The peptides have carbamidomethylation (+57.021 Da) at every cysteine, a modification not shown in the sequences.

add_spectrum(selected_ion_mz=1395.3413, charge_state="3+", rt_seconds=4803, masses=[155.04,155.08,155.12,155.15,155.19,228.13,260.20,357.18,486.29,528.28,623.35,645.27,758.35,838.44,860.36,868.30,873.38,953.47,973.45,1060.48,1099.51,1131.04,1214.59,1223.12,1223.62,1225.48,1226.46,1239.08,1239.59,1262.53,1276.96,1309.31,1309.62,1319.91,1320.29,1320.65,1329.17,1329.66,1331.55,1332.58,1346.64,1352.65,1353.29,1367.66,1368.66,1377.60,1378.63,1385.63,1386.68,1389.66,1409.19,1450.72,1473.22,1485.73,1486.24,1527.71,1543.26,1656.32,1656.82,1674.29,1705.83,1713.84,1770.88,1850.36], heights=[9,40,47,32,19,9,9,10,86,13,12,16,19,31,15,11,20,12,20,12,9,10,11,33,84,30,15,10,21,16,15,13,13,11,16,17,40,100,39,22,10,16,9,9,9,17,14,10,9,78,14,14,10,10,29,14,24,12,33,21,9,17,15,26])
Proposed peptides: {"LNECQLNNLN[+0.9840]ALEPDHRVESEGGLIQTWNSQHPELK": "70%", "LNECQLN[+0.9840]NLNALEPDHRVESEGGLIQTWNSQHPELK": "10%", "other": "20%"}
The doubt is over which residue is modified.
Observed mass: 4183.002 Da
Peak annotations, taking the likeliest candidate: y2+ at 260.20, y4+ at 486.29, y5+ at 623.35, y7+ at 838.44, y10+ at 1239.59, y11+ at 1367.66, y21++ at 1223.12, y23++ at 1329.17, y26++ at 1485.73, y27++ at 1543.26, y29++ at 1656.82, y30++ at 1713.84, b2+ at 228.13, b3+ at 357.18, b5+ at 645.27, b6+ at 758.35, b9+ at 1099.51, b13+ at 1527.71, b19++ at 1131.04, b21++ at 1239.08, b24++ at 1352.65, b25++ at 1409.19, b26++ at 1473.22, y17-H2O++ at 953.47, y21-NH3++ at 1214.59, y23-NH3++ at 1320.65, parent-NH3+++ at 1389.66, y21++ isotope at 1223.62, y23++ isotope at 1329.66, y11+ isotope at 1368.66, y26++ isotope at 1486.24

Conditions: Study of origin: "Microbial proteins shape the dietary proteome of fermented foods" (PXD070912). Recorded for this sample: material: tempeh; extract: SDS lysate, S-Trap tryptic peptides. Digestion: trypsin. MS2 spectra: HCD, acquired on Orbitrap Exploris 480.